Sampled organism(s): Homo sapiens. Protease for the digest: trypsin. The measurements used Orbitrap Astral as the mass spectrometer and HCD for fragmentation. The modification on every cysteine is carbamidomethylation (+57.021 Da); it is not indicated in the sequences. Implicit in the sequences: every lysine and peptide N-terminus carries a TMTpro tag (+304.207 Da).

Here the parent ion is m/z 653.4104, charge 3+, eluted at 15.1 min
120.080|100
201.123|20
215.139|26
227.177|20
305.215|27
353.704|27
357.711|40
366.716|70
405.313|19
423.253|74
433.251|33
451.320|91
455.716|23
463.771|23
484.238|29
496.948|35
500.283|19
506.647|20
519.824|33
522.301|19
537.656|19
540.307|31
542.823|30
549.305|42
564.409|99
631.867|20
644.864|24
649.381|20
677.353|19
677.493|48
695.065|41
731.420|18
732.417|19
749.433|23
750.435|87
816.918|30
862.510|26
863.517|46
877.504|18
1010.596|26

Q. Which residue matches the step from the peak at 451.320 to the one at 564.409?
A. With a residue mass of 113.084, leucine or isoleucine (L/I) matches the gap of 113.089.

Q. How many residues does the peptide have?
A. Residues: 13.

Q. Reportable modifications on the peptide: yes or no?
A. None.

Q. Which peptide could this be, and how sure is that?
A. IGSSTLFSALLIK
ID confidence: almost certain, 99%

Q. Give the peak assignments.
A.
immonium F	120.08
intact tag	305.22
y1	451.32
y2	564.41
b4	649.38
y3	677.49
b5-H2O	732.42
b5	750.44
b6	863.52
b7	1010.60